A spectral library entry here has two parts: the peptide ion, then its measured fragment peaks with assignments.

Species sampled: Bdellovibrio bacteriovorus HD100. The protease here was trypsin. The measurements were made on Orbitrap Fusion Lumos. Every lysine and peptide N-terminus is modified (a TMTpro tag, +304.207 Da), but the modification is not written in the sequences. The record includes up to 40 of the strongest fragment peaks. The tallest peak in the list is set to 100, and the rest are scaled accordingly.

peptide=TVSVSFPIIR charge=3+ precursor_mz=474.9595
(120.080,31) <F immonium>
(175.118,14) <y1>
(183.149,8) <internal-PI-CO>
(207.113,9)
(211.144,10) <internal-PI>
(226.815,30)
(226.831,18)
(249.673,16) <y4++>
(256.129,8)
(271.177,9) <y2-NH3>
(288.203,8) <y2>
(305.213,8) <cleaved tag>
(323.142,4)
(362.236,6)
(376.252,7)
(378.268,4) <a1>
(388.254,4)
(389.735,4)
(401.287,17) <y3>
(406.261,30) <b1>
(481.313,17) <y4-NH3>
(487.319,7) <b2-H2O>
(498.338,100) <y4>
(505.329,37) <b2>
(547.340,4)
(564.366,7) <a3>
(574.352,37) <b3-H2O>
(592.361,56) <b3>
(638.348,5)
(645.406,19) <y5>
(663.435,4) <a4>
(673.413,6) <b4-H2O>
(691.428,13) <b4>
(721.379,5)
(732.438,53) <y6>
(745.392,5)
(760.448,25) <b5-H2O>
(765.448,5)
(778.461,8) <b5>
(831.506,6) <y7>
ID confidence: secure, 99%

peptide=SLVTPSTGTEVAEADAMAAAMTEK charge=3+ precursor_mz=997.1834
(226.819,25)
(387.151,7) <internal-AEAD>
(426.199,10)
(451.320,35) <y1>
(505.331,9) <b2>
(515.297,6)
(555.242,6)
(565.821,9)
(573.250,7) <internal-PSTGTE>
(574.828,9)
(580.362,23) <y2>
(604.399,41) <b3>
(630.344,30)
(639.349,11)
(681.411,37) <y3>
(688.883,16)
(689.384,18)
(705.446,100) <b4>
(724.401,13)
(724.902,18)
(743.359,5)
(779.917,5)
(788.924,5)
(812.451,28) <y4>
(883.488,26) <y5>
(889.531,12) <b6>
(954.523,21) <y6>
(990.577,10) <b7>
(1025.559,12) <y7>
(1047.602,5) <b8>
(1058.462,5)
(1148.641,6) <b9>
(1156.601,6) <y8>
(1277.694,11) <b10>
(1278.691,11) <b10 iso1>
(1343.672,5)
(1376.759,12) <b11>
(1447.794,5) <b12>
(1448.803,6) <b12 iso1>
(2981.884,5)
ID confidence: secure, 99%